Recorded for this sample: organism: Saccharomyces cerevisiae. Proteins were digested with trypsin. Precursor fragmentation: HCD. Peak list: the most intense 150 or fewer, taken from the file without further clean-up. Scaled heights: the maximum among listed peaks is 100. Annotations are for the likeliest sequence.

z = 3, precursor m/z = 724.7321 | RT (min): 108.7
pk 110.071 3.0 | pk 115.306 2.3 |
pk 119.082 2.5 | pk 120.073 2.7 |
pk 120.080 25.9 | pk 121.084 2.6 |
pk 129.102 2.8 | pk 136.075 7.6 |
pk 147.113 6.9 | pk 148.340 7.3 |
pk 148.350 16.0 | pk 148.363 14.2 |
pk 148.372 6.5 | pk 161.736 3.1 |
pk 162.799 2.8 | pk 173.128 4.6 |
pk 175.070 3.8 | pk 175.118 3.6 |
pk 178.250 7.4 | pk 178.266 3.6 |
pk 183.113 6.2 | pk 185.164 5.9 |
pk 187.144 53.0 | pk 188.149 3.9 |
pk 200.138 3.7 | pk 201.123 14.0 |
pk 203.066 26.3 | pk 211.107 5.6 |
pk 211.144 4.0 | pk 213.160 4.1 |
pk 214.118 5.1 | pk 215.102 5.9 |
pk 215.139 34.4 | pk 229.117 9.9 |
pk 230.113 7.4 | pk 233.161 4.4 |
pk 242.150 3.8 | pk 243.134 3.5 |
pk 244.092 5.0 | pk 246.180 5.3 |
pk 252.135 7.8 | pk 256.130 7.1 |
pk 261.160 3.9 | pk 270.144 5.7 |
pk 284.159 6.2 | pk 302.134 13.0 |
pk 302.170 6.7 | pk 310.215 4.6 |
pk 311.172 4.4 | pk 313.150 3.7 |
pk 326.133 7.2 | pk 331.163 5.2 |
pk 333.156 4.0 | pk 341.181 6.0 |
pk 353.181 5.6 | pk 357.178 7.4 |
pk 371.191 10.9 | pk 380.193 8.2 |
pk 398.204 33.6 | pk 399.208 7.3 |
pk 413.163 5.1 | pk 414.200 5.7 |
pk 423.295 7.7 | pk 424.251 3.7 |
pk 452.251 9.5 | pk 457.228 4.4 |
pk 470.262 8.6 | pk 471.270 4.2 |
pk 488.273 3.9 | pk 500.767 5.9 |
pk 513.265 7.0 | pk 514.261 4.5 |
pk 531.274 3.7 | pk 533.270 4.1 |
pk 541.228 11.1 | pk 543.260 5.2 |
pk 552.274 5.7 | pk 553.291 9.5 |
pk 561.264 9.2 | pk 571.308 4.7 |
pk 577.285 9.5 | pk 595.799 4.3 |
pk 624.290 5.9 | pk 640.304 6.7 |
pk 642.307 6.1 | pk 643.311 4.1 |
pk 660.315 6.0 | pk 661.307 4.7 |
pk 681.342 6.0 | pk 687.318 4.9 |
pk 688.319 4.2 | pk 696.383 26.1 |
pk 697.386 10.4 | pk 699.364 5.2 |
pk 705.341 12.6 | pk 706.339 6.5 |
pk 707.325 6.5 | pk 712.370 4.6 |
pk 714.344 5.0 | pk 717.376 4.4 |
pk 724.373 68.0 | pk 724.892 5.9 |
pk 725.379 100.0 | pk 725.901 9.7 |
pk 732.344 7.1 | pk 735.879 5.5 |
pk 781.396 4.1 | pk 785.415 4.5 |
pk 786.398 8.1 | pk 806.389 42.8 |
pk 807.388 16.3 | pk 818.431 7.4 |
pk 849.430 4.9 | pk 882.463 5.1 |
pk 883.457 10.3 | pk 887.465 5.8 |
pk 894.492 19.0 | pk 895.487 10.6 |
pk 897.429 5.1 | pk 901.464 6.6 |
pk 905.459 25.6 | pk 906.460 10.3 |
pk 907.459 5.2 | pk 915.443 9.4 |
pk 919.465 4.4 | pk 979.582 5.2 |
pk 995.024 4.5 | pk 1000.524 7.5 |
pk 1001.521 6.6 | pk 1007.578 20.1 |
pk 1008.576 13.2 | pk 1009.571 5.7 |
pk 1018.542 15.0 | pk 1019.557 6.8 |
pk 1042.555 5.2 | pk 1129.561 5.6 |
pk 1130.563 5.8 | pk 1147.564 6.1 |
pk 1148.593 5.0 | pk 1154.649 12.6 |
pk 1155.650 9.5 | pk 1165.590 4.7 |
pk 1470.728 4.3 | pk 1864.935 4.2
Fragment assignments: 147.113 [y1 +K], 246.180 [y2 +V], 577.285 [y5 +DSE], 705.341 [y6 +Q], 806.389 [y7 +T], 905.459 [y8 +V], 1018.542 [y9 +L], 211.144 [b2 +IP], 423.295 [b4 +LV], 894.492 [b9], 1007.578 [b10 +L], 1154.649 [b11 +F], 129.102 [y1-H2O], 1000.524 [y9-H2O], 500.767 [y9-H2O(2+)], 1148.593 [y10-NH3], 979.582 [a10], 244.092 [internal ADG], 310.215 [internal PLV], 357.178 [internal ADGL], 120.080 [Imm-F], 121.084 [Imm-F isotope], 706.339 [y6 isotope], 807.388 [y7 isotope], 906.460 [y8 isotope], 907.459 [y8 2nd isotope], 1001.521 [y9-H2O isotope], 1008.576 [b10 isotope], 1009.571 [b10 2nd isotope], 1155.650 [b11 isotope]
Interpretation: IPLVIDADGLFLVTQDSEVK (99%)
Chemical formula: C99H162N22O32
Calculated monoisotopic mass: 2171.1726 Da
Error: +0.9 ppm
Matched intensity: 25%
Precursor neutral mass: 2171.174 Da
Order not shown by the fragments: I1-P2, L3-V4, I5-G9, D16-E18